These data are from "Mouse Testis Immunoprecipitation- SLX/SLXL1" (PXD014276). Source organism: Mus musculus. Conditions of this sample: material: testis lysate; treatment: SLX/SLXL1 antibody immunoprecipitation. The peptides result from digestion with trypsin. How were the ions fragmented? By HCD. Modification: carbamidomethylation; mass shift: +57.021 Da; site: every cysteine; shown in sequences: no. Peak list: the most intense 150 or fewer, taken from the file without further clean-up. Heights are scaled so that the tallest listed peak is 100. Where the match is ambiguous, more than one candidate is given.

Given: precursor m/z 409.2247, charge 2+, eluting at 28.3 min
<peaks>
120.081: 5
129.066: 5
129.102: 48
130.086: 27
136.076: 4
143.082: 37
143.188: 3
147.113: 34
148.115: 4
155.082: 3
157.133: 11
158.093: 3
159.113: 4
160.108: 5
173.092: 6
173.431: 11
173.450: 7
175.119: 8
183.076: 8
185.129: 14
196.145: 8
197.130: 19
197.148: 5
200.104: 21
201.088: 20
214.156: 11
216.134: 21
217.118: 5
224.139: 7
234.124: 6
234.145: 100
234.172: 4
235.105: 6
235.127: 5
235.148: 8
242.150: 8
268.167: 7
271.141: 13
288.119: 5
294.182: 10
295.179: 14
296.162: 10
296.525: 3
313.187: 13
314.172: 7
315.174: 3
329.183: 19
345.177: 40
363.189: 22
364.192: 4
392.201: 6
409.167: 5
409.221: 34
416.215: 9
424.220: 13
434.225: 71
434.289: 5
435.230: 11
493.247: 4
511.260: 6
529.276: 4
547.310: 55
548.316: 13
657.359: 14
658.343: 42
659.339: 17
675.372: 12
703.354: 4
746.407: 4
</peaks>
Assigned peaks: 234.145 -> y2, 434.225 -> y4, 547.310 -> y5, 129.102 -> y1-H2O, 658.343 -> y6-NH3, 345.177 -> y3-H2O, 143.082 -> b2, 147.113 -> y1, 130.086 -> y1-NH3, 363.189 -> y3, 200.104 -> internal AQ, 216.134 -> y2-H2O, 201.088 -> internal AE, 329.183 -> y6-H2O^2+, 657.359 -> y6-H2O, 185.129 -> internal LA, 548.316 -> y5 isotope, 271.141 -> b3, 313.187 -> internal AQL, 675.372 -> y6, 157.133 -> internal LA-CO, 214.156 -> internal QL-CO, 435.230 -> y4 isotope, 296.162 -> internal LAE-H2O, 416.215 -> y4-H2O, 183.076 -> internal AE-H2O, 242.150 -> internal QL, 314.172 -> internal LAE, 173.092 -> internal AE-CO, 288.119 -> internal AES, 217.118 -> y2-NH3, 746.407 -> y7, 364.192 -> y3 isotope, 148.115 -> y1 isotope, 315.174 -> internal LAE isotope
Best hit: AAQLAESK (very strong)
Modified residues: none | Formula: C34H60N10O13 | Calculated monoisotopic mass: 816.4341 Da | Precursor mass error: +0.9 ppm | Bonds covered: 7 of 7 | Taxon: Mus musculus | Observed mass: 816.435 Da | Order taken from the database: none